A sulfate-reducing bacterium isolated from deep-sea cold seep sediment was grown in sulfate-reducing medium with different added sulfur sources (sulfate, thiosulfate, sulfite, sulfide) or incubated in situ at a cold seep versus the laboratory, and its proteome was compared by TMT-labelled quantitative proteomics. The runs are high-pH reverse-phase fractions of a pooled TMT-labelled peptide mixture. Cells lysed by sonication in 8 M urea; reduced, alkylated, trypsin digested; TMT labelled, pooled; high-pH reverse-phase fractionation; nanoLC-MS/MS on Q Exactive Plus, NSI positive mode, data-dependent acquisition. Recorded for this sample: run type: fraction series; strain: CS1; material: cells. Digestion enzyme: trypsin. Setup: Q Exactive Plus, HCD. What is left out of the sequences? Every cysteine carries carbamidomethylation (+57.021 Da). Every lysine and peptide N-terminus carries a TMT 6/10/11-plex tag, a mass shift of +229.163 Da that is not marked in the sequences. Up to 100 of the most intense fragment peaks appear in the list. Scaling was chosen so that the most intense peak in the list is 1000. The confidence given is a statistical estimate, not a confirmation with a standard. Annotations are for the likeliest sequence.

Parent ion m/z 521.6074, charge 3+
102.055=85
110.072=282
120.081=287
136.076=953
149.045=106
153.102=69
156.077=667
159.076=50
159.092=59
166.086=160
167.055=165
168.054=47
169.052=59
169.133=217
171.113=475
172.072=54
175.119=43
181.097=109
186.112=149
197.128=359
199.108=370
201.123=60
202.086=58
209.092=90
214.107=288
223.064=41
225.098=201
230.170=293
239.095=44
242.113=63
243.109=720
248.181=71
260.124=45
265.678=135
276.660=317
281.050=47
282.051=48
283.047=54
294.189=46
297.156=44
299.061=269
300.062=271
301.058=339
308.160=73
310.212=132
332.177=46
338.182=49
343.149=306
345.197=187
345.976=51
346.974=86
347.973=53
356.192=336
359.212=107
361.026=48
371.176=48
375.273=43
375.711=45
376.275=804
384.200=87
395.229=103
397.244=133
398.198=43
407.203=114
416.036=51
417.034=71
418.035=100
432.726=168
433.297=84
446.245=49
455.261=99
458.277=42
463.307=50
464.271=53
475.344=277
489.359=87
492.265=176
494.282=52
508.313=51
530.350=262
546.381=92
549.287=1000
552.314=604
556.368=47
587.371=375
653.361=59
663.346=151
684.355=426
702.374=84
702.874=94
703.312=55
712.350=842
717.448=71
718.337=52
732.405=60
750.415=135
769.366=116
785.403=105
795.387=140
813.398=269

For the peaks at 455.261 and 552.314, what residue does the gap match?
The residue mass of proline (P) is 97.053, which matches the gap of 97.053.

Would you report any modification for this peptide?
Nope.

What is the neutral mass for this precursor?
1561.800 Da, which is the difference m/z − 1.00728 multiplied by 3.

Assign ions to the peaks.
156.077 -> y1 +H | 243.109 -> y2 +S | 356.192 -> y3 +I | 455.261 -> y4 +V | 552.314 -> y5 +P | 276.660 -> y5++ | 653.361 -> y6 +T | 750.415 -> y7 +P | 375.711 -> y7++ | 345.197 -> b1 +D | 492.265 -> b2 +F | 549.287 -> b3 +G | 712.350 -> b4 +Y | 813.398 -> b5 +T | 225.098 -> y2-H2O | 338.182 -> y3-H2O | 732.405 -> y7-H2O | 795.387 -> b5-H2O | 464.271 -> a2 | 684.355 -> a4 | 785.403 -> a5 | 169.133 -> internal PV-CO | 171.113 -> internal TP-CO | 181.097 -> internal TP-H2O | 197.128 -> internal PV | 199.108 -> internal TP | 201.123 -> internal IS | 310.212 -> internal PVI | 395.229 -> internal PTPV | 397.244 -> internal PVIS | 508.313 -> internal PTPVI | 110.072 -> imm(H) | 120.081 -> imm(F) | 136.076 -> imm(Y) | 230.170 -> tag ion

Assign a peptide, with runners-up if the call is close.
DFGYTPTPVISH
Probability correct: 99%

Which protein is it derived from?
Alpha-D-glucose phosphate-specific phosphoglucomutase (E8L03_07770, A0ABX6NGV3), residues 114 to 125; number of other genes with the same peptide: 1.

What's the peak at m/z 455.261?
m/z 455.261 is assigned as y4, that is, the last 4 residues (VISH), charge 1+.

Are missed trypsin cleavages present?
No, none.

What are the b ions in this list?
b1, b2, b3, b4 and b5.